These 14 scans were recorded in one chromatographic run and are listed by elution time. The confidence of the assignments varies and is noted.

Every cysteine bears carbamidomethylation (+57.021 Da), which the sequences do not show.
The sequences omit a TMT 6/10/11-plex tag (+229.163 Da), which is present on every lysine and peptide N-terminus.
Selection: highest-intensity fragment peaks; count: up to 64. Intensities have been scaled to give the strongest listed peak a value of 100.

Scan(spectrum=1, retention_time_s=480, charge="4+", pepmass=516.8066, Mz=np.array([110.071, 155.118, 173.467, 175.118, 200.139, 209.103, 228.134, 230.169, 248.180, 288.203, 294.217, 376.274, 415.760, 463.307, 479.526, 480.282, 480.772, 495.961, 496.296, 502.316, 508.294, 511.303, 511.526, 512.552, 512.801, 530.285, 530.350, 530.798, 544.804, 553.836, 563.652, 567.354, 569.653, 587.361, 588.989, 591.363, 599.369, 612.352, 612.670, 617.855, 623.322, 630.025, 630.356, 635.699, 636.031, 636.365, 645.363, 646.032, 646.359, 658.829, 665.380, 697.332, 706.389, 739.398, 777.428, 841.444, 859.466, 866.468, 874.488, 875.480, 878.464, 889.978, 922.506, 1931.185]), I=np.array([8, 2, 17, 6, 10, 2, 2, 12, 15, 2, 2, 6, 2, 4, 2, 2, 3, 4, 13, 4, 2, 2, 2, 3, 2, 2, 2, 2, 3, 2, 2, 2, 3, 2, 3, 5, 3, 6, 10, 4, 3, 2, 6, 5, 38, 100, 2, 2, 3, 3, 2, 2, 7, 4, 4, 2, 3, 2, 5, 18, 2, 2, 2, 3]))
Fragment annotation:
230.169	intact tag
294.217	b1++
376.274	y1
415.760	b4++
480.282	b5++
512.552	parent-NH3++++
512.801	parent-NH3++++ isotope
544.804	b6++
563.652	b9+++
617.855	y6++
739.398	y9++
Matches:
1. KGGEEENKEK	tentative, 60%

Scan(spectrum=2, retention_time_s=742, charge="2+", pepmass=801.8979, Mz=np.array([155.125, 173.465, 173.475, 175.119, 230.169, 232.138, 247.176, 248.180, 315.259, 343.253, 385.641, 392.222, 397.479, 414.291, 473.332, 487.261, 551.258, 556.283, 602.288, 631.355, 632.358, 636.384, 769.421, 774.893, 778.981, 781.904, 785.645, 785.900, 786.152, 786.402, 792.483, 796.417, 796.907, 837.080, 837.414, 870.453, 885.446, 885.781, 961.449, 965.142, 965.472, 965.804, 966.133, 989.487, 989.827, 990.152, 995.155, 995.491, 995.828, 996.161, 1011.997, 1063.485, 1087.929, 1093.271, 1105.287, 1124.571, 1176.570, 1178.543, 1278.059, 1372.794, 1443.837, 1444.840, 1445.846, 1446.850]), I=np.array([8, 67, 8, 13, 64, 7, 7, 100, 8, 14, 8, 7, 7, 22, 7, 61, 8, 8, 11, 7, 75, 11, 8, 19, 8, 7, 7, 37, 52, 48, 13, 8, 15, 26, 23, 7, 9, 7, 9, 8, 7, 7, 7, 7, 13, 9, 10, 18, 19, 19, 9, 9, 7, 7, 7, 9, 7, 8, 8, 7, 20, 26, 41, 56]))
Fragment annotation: none made
Matches: no reliable match

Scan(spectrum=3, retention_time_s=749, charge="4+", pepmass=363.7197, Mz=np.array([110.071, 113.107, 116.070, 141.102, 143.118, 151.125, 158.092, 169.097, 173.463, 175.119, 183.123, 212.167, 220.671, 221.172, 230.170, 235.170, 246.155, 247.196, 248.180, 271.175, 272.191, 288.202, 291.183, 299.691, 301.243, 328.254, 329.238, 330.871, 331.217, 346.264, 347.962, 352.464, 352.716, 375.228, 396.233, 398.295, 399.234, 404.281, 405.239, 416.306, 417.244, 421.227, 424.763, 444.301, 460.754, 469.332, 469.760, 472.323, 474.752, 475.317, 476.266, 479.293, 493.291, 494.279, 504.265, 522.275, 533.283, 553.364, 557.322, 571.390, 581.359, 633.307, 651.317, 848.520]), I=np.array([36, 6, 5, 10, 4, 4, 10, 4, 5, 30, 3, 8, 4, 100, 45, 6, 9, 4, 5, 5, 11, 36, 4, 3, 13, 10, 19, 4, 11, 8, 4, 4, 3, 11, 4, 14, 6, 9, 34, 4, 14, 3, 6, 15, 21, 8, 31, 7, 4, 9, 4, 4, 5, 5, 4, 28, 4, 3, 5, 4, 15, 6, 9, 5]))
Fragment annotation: none made
Matches: unassigned

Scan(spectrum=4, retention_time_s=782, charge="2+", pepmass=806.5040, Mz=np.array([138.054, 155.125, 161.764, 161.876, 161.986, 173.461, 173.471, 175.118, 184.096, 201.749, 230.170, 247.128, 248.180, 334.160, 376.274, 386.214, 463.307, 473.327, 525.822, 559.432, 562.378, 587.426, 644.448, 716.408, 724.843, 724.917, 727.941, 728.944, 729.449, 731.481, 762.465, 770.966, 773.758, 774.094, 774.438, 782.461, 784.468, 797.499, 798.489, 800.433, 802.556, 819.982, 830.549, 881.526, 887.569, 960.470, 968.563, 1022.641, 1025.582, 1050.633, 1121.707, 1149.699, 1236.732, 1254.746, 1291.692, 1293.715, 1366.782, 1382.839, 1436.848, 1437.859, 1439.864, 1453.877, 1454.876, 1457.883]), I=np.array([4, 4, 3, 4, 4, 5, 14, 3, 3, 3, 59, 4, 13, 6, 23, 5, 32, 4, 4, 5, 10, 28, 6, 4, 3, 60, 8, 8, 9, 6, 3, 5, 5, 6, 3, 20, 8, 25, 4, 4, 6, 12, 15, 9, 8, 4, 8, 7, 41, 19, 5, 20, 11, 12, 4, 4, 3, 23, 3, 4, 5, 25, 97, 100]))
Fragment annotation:
230.170	intact tag
376.274	y1
463.307	y2
525.822	b6++
559.432	a1
562.378	y3
587.426	b1
644.448	b2
731.481	b3
782.461	y5
797.499	parent-H2O++
802.556	a4
830.549	b4
881.526	y6
887.569	b5
968.563	y7
1022.641	a6
1025.582	y8
1050.633	b6
1121.707	a7
1149.699	b7
1236.732	b8
Matches:
1. KGSVGYVSK	confident, 99%
Chemical formula: C65[13C]12H129N14[15N]3O19
Explained intensity: 42%
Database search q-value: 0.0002

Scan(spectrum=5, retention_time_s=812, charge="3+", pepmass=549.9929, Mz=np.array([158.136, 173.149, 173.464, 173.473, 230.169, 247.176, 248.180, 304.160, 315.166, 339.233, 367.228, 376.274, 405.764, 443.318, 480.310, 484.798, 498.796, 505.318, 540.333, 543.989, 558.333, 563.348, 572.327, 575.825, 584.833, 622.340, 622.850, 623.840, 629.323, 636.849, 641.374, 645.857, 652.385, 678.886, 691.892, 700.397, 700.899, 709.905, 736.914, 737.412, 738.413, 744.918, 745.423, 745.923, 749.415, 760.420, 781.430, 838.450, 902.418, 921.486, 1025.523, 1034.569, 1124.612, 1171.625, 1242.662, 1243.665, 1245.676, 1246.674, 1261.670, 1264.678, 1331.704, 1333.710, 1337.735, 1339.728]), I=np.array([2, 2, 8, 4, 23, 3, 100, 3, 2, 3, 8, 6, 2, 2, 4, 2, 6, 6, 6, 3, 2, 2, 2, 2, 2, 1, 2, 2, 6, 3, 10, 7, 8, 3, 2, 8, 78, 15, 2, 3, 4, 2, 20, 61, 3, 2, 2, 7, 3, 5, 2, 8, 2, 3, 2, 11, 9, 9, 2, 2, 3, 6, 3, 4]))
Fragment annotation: none made
Matches: no confident match

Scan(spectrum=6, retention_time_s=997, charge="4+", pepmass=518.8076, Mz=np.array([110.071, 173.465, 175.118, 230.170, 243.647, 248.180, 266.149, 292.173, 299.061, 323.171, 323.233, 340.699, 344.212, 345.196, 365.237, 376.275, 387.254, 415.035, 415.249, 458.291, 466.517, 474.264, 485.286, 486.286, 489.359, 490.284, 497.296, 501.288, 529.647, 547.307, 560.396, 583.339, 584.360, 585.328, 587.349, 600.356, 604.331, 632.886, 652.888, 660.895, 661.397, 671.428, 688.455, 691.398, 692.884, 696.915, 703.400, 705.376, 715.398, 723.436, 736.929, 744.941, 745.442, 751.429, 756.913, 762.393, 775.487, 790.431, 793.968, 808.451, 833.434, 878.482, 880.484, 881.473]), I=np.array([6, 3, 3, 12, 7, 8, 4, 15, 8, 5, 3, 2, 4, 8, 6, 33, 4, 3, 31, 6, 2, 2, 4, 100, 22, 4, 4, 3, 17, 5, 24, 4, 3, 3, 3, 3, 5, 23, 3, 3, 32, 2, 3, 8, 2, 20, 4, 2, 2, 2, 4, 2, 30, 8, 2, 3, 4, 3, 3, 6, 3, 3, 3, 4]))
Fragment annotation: none made
Matches: no reliable match

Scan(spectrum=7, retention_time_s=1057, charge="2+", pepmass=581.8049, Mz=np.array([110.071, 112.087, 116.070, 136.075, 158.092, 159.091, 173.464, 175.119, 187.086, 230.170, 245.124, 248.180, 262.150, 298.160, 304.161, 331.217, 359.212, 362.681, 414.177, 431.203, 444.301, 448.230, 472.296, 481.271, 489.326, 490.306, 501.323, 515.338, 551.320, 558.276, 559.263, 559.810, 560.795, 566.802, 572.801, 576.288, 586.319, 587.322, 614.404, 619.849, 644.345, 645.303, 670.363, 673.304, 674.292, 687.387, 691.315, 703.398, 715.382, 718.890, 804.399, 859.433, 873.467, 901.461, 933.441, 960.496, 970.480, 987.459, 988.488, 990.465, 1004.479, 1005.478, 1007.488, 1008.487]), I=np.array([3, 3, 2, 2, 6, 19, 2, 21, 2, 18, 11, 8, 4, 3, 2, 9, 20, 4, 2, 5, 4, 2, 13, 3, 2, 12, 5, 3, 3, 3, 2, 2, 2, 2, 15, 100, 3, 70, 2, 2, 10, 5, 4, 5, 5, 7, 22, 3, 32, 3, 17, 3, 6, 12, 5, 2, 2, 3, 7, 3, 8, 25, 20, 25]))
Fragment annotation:
112.087	imm. R-NH3
158.092	y1-NH3
159.091	imm. W
175.119	y1
230.170	intact tag
245.124	y2-NH3
262.150	y2
331.217	a1
359.212	b1
444.301	a2
472.296	b2
558.276	y4-H2O
559.263	y4-NH3
572.801	parent-H2O++
576.288	y4
587.322	b3
673.304	y5-H2O
674.292	y5-NH3
691.315	y5
804.399	y6
873.467	a5
901.461	b5
960.496	a6
970.480	b6-H2O
988.488	b6
Matches:
1. ELDWQSR	doubtful, 15%
2. ELDWSQR	doubtful, 10%

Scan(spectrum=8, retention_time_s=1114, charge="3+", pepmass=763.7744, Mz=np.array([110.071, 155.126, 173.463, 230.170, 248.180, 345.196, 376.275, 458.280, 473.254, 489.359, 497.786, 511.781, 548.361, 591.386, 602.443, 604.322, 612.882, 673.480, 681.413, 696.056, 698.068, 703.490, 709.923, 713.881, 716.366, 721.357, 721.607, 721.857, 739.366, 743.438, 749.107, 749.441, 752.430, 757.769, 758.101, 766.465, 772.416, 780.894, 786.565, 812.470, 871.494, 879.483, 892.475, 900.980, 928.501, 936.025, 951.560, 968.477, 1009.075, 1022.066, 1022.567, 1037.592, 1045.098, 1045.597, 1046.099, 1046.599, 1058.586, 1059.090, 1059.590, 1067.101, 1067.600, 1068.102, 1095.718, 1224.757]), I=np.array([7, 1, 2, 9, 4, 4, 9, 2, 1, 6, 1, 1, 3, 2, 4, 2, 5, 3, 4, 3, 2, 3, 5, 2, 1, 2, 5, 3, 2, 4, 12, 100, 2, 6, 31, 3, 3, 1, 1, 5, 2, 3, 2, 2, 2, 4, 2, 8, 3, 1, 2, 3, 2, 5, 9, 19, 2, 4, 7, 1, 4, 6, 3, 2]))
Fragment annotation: none made
Matches: not identified

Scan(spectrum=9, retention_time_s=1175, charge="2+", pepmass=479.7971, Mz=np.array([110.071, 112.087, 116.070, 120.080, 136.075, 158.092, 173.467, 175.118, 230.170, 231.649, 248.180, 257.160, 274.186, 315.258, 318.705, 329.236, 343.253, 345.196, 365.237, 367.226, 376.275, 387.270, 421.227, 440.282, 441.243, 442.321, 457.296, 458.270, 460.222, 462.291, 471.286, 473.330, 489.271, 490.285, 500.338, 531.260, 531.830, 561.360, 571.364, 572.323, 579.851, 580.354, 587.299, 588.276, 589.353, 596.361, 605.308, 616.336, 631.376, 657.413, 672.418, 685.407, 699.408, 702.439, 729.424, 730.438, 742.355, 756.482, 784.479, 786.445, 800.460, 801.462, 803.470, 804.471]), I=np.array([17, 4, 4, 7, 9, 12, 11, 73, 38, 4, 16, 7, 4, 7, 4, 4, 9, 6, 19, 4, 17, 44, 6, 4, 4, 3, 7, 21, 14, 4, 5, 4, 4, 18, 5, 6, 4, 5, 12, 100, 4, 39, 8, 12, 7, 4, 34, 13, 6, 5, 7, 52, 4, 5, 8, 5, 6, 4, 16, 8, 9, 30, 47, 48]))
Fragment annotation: none made
Matches: not identified

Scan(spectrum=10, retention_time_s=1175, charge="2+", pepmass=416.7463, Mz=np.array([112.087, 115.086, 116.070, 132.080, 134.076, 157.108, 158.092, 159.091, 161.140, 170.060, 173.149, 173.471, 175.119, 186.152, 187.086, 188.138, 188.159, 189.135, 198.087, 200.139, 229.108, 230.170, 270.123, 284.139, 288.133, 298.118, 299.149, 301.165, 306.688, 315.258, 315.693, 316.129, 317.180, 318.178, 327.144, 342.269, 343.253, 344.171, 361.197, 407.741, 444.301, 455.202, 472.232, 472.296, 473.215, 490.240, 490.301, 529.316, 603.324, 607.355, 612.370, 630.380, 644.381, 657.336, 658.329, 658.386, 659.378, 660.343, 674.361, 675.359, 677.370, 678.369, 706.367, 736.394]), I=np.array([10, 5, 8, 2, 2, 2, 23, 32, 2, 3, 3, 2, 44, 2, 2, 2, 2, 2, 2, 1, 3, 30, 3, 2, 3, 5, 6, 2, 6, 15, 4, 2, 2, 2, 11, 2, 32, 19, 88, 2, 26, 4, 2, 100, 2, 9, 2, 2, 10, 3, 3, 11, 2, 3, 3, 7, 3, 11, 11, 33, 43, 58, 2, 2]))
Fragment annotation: none made
Matches: no confident match

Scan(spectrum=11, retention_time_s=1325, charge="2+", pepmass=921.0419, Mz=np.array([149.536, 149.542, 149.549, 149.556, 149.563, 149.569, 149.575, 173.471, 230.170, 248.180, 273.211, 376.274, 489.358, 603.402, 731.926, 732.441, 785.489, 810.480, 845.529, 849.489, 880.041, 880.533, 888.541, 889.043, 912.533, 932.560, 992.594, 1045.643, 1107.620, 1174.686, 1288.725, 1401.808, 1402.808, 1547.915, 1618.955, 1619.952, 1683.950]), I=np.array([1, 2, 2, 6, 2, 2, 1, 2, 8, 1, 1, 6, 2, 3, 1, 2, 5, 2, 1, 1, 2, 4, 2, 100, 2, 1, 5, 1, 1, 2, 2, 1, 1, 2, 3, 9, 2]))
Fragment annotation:
230.170	intact tag
376.274	y1
489.358	y2
603.402	y3
732.441	y4
785.489	b3-CH4SO
845.529	y5
849.489	b3
889.043	parent-CH4SO++
912.533	parent-NH3++
932.560	b4-CH4SO
992.594	y6
1045.643	b5-CH4SO
1107.620	y7
1174.686	b6-CH4SO
1288.725	b7-CH4SO
1401.808	b8-CH4SO
1402.808	b8-CH4SO isotope
Matches:
1. M(ox)KDFIENLK	fairly confident, 90%
Chemical formula: C75[13C]12H144N15[15N]3O22S
Explained intensity: 75%
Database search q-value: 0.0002

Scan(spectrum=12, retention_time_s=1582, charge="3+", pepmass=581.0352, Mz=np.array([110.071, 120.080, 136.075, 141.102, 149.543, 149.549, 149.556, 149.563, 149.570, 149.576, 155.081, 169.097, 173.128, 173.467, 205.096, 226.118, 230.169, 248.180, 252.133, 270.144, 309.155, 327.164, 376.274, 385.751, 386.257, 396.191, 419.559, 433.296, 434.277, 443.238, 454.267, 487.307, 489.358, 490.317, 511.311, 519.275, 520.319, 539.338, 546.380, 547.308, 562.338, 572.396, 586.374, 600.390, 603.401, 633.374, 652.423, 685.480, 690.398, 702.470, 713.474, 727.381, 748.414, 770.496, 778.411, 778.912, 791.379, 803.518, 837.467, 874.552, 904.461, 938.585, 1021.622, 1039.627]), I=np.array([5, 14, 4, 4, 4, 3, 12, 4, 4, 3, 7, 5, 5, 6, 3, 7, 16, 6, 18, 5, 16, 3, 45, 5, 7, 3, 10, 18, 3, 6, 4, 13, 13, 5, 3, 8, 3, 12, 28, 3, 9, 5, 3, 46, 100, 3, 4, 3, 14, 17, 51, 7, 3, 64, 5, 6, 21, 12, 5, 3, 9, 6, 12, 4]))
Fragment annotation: none made
Matches: no confident match

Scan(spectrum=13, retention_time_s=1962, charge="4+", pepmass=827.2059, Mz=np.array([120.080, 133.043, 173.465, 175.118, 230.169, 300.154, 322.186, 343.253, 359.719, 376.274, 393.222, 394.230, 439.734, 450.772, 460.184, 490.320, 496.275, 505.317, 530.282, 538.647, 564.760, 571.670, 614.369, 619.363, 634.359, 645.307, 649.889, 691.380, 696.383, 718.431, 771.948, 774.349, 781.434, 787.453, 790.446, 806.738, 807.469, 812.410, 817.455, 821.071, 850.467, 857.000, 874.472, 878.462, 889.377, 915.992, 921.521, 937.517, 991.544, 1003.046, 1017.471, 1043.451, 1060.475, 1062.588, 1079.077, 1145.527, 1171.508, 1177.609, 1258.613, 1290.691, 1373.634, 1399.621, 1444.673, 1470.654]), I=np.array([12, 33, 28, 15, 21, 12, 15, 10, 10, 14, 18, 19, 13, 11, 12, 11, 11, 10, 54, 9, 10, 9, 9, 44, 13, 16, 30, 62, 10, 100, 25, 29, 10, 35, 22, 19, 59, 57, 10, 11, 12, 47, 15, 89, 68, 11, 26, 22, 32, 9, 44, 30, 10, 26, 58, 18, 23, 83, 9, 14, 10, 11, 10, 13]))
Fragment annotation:
120.080	imm. F
230.169	intact tag
300.154	internal VEA
376.274	y1
505.317	y2
614.369	b7++
634.359	y3
649.889	b8++
691.380	y4
771.948	b10++
790.446	y5
807.469	b11++
857.000	b12++
921.521	b13++
937.517	y6
1079.077	b16++
Matches:
1. VSEKPVEAPFAVEEADVIFVGEEK	confident, 99%
Chemical formula: C143[13C]12H244N29[15N]3O46
Explained intensity: 27%
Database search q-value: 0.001

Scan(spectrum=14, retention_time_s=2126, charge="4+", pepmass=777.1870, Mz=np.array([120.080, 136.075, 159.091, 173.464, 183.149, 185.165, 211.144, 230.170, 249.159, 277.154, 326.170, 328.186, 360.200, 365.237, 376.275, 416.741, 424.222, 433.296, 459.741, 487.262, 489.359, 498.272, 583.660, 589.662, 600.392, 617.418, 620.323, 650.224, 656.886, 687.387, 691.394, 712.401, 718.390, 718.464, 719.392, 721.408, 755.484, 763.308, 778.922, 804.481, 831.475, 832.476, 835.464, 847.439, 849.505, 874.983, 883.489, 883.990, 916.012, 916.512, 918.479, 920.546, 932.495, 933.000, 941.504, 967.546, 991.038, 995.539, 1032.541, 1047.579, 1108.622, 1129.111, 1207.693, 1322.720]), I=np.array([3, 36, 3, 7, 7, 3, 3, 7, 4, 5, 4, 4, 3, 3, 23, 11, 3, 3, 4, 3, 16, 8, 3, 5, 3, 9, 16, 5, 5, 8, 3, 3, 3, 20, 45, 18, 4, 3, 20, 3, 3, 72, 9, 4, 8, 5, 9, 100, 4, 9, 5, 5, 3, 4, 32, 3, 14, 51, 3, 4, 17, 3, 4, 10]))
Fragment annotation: none made
Matches: no confident match

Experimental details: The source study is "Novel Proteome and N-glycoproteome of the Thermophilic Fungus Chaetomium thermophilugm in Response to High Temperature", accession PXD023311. The analysed material came from Thermochaetoides thermophila. The sample: strain: CGMCC 3.17990; material: mycelium; medium: CCM medium; time: 3 days growth; temperature: 30, 50 and 55 °C mixed in one TMT set; fraction: 10. The sample was digested using trypsin. Mass spectrometer: Q Exactive Plus. Fragmentation method: HCD.